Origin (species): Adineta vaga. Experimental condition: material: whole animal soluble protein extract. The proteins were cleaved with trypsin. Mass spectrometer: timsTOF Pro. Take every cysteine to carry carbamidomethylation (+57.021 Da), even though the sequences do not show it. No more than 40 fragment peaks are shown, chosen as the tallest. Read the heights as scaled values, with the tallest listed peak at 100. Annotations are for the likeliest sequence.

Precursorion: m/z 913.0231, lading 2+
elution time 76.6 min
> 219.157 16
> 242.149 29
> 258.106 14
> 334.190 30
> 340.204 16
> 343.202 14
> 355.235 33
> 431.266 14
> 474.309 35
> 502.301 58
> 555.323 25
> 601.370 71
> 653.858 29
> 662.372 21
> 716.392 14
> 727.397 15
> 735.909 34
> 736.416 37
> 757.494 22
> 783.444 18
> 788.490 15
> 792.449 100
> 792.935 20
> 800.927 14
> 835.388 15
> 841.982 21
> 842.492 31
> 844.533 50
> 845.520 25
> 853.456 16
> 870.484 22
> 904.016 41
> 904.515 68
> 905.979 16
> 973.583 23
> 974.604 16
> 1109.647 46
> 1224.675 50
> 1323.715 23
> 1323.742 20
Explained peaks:
474.309 → y4
757.494 → y7 +GLL
844.533 → y8 +S
1109.647 → y10 +HQ
555.323 → y10^2+
1224.675 → y11 +D
1323.742 → y12 +V
662.372 → y12^2+
735.909 → y13^2+ +F
792.449 → y14^2+ +L
841.982 → y15^2+ +V
242.149 → b3 +AAV
355.235 → b4 +L
502.301 → b5 +F
601.370 → b6 +V
716.392 → b7 +D
853.456 → b8 +H
653.858 → y12-NH3^2+
727.397 → y13-NH3^2+
783.444 → y14-H2O^2+
904.016 → p-H2O^2+
904.515 → p-NH3^2+
431.266 → internal AVLF
736.416 → y13^2+ isotope
Assignment: AAVLFVDHQSGLLSLVR
ID confidence: 0.99
Mods: none
Chemical formula: C83H137N23O23
Calculated mass: 1824.0258 Da
Precursor error: +3.2 ppm
Bond coverage: 10 of 16